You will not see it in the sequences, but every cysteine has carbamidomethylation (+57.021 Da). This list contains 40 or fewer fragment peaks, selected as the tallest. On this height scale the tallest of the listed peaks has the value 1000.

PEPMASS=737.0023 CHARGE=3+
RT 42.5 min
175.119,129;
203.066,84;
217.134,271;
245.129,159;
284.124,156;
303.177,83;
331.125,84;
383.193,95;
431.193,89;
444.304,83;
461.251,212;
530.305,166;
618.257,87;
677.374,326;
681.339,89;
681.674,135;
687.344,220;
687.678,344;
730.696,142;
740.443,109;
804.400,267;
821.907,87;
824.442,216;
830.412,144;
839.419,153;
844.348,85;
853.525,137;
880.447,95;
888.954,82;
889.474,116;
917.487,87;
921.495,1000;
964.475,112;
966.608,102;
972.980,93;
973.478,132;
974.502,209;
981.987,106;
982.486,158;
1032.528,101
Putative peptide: SDQQNTQQDDQPFFNIQR - fairly high
Formula: C92H137N29O35
Theoretical neutral mass: 2207.9832 Da
Error: +0.9 ppm
Share of listed intensity explained: 37%
Bonds covered: 8 of 17
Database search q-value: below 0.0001
Residues the ladder does not order: S1-D2, Q4-Q11, N15-I16
Interpreted peaks: y1 = 175.119 | y2 = 303.177 | y4 = 530.305 | y5 = 677.374 | y6 = 824.442 | y7 = 921.495 | y7++ = 461.251 | b2 = 203.066 | b3 = 331.125 | y8-NH3 = 1032.528

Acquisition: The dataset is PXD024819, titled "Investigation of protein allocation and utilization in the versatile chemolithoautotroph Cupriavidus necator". Sample species: Cupriavidus necator H16. The sample: strain: H16 (DSM 428); genome: GCA_000009285.2; material: whole cells; setting: chemostat steady state; medium: minimal medium, ammonium limitation (fructose carbon source); dilution rate: 0.25 per hour. enzyme=trypsin. Instrument = Q Exactive HF; fragmentation = HCD.